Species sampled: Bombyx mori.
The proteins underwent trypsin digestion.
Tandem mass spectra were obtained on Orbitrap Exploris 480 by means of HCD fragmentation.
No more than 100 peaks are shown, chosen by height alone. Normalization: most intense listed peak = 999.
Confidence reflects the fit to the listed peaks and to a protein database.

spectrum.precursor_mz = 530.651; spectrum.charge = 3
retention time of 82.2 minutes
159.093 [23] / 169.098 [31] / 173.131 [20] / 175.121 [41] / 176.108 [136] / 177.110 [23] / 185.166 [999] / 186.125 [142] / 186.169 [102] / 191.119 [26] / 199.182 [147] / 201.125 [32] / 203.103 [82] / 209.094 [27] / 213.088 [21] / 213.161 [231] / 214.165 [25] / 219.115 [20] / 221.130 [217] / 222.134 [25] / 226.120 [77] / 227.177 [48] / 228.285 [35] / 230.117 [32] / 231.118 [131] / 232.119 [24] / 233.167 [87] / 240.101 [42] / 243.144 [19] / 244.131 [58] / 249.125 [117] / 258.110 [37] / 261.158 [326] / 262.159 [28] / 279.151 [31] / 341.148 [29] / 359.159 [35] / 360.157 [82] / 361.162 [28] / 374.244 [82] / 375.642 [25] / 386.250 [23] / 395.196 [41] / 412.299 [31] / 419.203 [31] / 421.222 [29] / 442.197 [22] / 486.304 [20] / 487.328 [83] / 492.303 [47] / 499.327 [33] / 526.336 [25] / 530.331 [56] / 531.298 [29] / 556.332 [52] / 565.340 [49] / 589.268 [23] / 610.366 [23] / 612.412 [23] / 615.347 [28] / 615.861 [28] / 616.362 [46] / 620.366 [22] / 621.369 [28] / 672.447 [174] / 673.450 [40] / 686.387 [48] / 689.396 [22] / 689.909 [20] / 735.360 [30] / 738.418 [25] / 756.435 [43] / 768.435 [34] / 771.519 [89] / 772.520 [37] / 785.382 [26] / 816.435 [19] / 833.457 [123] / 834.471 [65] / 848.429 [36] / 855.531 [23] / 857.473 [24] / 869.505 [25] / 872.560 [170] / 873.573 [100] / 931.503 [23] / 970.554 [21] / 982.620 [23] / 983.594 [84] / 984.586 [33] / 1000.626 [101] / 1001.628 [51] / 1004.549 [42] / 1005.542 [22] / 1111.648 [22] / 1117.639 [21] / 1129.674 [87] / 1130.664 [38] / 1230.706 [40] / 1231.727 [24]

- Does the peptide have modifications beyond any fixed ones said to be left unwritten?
  Yes, list carbamidomethylation on K9.

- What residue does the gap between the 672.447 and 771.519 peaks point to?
  Peak-to-peak difference 99.072; matches valine (V), residue mass 99.068.

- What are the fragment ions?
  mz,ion
261.158,y2+
374.244,y3+
487.328,y4+
672.447,y5+
771.519,y6+
872.560,y7+
1000.626,y8+
1129.674,y9+
565.340,y9++
1230.706,y10+
615.861,y10++
689.396,y11++
213.161,b2+
244.131,y2-NH3+
855.531,y7-NH3+
982.620,y8-H2O+
983.594,y8-NH3+
492.303,y8-NH3++
1111.648,y9-H2O+
556.332,y9-H2O++
185.166,a2+
173.131,int TV-CO
199.182,int LI-CO
201.125,int TV
221.130,int FT-CO
227.177,int LI
230.117,int QT
240.101,int EQ-H2O
249.125,int FT
258.110,int EQ
341.148,int TEQ-H2O
359.159,int TEQ
412.299,int K[Carbamidomethyl]LI
499.327,int TVK[Carbamidomethyl]L
526.336,int K[Carbamidomethyl]LIN
186.169,a2+ M+1
214.165,b2+ M+1
222.134,int FT-CO M+1
262.159,y2+ M+1
673.450,y5+ M+1
772.520,y6+ M+1
1001.628,y8+ M+1

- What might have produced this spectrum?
  VIFTEQTVK[Carbamidomethyl]LINK
Assignment confidence: probable, 90%
Alternative assignments: none in contention

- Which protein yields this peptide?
  Low molecular mass lipoprotein PBMHP-6 (P09334), residues 102 to 114; number of other genes with the same peptide: 1.